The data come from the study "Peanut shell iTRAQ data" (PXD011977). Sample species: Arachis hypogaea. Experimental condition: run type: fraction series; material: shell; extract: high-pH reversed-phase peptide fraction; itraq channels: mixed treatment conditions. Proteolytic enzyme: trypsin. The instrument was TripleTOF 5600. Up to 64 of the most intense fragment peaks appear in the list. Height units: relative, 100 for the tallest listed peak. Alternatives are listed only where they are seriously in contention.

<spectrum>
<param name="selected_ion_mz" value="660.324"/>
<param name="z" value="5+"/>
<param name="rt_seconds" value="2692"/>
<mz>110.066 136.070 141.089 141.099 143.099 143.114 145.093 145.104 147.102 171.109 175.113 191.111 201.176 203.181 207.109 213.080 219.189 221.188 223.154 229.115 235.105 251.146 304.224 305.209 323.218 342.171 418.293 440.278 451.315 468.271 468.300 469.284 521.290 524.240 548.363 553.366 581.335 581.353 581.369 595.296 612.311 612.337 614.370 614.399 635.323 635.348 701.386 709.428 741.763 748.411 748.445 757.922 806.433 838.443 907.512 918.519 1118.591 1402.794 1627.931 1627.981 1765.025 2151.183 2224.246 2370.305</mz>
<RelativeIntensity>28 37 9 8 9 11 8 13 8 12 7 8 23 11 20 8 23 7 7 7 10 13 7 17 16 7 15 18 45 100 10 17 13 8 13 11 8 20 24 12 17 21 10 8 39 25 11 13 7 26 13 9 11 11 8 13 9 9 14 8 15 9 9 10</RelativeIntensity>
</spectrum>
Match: (+304.21)-TN(+0.98)NIVAVEFDTFTNHGYQDPDYK(+304.21)
Confidence: likely, 65%
Could also be: (+304.21)-TNN(+0.98)IVAVEFDTFTNHGYQDPDYK(+304.21) [unlikely, 10%]; none of these [unlikely, 25%]
Same sequence; the site is what is uncertain.
Neutral mass: 3296.584 Da
Fragment assignments under the best match: y1 451.32; b3 635.32; b4 748.41; tag ion 305.21; b6 918.52; b2 521.29; y2 614.37